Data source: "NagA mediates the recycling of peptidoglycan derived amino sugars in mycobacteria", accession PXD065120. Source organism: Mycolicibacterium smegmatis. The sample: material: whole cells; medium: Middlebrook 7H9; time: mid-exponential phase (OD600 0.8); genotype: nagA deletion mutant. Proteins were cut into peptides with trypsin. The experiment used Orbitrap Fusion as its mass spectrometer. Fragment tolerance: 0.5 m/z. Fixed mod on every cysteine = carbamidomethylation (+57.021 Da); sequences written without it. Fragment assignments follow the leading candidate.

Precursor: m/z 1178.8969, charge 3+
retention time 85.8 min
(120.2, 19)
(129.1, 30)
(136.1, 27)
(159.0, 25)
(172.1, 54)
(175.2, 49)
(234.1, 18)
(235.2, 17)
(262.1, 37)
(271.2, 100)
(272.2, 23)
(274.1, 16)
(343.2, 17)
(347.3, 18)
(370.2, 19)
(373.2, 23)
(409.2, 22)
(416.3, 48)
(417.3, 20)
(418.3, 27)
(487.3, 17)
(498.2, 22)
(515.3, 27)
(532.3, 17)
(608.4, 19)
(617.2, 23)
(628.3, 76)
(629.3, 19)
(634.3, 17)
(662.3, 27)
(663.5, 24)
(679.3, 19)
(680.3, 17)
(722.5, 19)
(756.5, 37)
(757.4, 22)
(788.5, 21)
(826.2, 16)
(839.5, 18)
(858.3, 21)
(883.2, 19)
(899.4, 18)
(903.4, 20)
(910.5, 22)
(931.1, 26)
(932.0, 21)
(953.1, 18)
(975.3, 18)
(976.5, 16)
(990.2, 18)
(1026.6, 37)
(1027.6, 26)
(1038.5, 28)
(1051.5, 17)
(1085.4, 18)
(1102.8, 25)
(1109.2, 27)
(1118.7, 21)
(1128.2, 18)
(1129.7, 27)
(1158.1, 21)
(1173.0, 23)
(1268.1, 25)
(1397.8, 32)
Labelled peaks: 175.2: y1 +R, 416.3: y3 +LQ, 628.3: y5 +PD, 756.5: y6 +K, 903.4: y7 +M(ox), 608.4: y10^2 +LQA, 975.3: y16^2, 953.1: y24^3, 172.1: b2 +NG, 271.2: b3 +V, 418.3: b4 +F, 532.3: b5 +N, 679.3: b6 +F, 515.3: b5-NH3, 662.3: b6-NH3, 1173.0: parent-H2O^3, 120.2: Imm-F, 136.1: Imm-Y, 159.0: Imm-W, 629.3: y5 13C, 757.4: y6 13C
Best match: NGVFNFPQSGTHNWAYWGQQLQAM(ox)KPDLQR
ID confidence: 99%
Formula: C159H228N46O45S
Theoretical neutral mass: 3533.6687 Da
Precursor mass error: +0.0 ppm
Bonds covered: 12 of 29
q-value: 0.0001
Taxon: Mycolicibacterium smegmatis
Precursor neutral mass: 3533.669 Da